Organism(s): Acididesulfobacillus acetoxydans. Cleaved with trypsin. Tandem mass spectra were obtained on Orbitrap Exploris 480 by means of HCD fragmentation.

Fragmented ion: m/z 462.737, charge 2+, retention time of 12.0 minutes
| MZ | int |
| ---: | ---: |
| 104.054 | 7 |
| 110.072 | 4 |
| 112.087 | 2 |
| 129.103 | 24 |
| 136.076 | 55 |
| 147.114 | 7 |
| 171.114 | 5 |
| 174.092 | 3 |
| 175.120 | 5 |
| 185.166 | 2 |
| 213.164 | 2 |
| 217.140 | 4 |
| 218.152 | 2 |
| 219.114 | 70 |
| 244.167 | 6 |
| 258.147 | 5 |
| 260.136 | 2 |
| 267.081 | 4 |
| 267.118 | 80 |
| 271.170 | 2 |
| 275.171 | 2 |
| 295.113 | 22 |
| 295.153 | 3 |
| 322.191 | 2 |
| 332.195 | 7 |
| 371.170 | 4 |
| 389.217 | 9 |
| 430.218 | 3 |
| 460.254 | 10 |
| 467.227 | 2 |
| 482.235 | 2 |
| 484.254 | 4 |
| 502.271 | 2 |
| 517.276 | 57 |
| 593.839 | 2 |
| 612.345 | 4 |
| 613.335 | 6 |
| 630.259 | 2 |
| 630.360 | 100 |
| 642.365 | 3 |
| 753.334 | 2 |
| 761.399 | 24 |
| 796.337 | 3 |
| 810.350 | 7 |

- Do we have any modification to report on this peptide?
  No, none to report.

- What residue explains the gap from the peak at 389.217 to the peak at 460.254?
  The residue matching the gap of 71.037 is alanine (A), residue mass 71.037.

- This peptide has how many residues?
  Length: 9 residues.

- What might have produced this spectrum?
  1) YMLGAGGQK | 99%

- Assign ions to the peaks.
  {"imm M": 104.054, "y1-18": 129.103, "imm Y": 136.076, "y1": 147.114, "int. LG": 171.114, "y2-17": 258.147, "a2": 267.118, "y2": 275.171, "b2": 295.113, "y3": 332.195, "y4": 389.217, "y5": 460.254, "y6": 517.276, "y7-17": 613.335, "y7": 630.360, "y8": 761.399}

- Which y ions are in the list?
  y1, y2, y3, y4, y5, y6, y7 and y8.

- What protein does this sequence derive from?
  Molybdate/tungstate-binding protein WtpA (DEACI_1418, A0A8S0X4U6), residues 125 to 133.

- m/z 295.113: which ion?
  Assignment for m/z 295.113: b2, i.e. the first 2 residues (YM), charge 1+.

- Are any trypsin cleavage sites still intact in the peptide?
  No missed cleavages.